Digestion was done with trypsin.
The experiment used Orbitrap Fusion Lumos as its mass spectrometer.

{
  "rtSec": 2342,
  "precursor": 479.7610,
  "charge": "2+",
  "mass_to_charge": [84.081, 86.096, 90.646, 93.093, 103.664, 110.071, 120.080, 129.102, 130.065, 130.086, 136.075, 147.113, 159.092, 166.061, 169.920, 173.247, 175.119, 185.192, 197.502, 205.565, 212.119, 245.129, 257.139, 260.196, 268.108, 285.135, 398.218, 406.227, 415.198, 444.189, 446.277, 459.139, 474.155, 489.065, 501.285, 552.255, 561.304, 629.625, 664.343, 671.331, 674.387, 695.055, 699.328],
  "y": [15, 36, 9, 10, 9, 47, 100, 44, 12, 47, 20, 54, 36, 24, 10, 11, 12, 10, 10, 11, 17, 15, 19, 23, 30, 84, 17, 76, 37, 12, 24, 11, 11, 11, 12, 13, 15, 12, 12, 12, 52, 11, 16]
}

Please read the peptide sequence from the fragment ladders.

Since the precursor at m/z 479.7610 has charge 2+, its neutral mass is 957.507 Da.

The y series is read from the C-terminus and starts from water plus a proton (19.018):
y1 147.113: +128.095 = K
y2 260.196: +113.083 = L/I
y3 446.277: +186.081 = W
y4 561.304: +115.027 = D
y5 674.387: +113.083 = L/I
Last y -> MH+ (whole peptide): 284.13 = a gap that fits F + H (order open)

Beginning at a proton (1.007), read the b ions from the N-terminus:
b2 285.135: +284.128 = a gap that fits F + H (order open)
b3 398.218: +113.083 = L/I
b5 699.328: +301.110 = a gap that fits D + W (order open)
MH+ less water exceeds the last b ion by 241.18, corresponding to a gap that fits K + L/I (order open)

Together the steps give (284.128 Da)LDWLK, with each open stretch written as its mass. Any L could be I.

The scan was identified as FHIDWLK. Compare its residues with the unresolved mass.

FH accounts for the 284.128 gap (calc. 284.127).
Peptide mass: 957.507 Da (calculated).

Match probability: 99%
Assigned peaks: 147.113 -> y1 | 260.196 -> y2 | 446.277 -> y3 | 561.304 -> y4 | 674.387 -> y5 | 406.227 -> y6++ | 285.135 -> b2 | 398.218 -> b3 | 699.328 -> b5 | 129.102 -> y1-H2O | 130.086 -> y1-NH3 | 257.139 -> a2 | 671.331 -> a5 | 415.198 -> IDW internal | 552.255 -> HIDW internal | 84.081 -> Imm-K-NH3 | 86.096 -> Imm-L/I | 110.071 -> Imm-H | 120.080 -> Imm-F | 159.092 -> Imm-W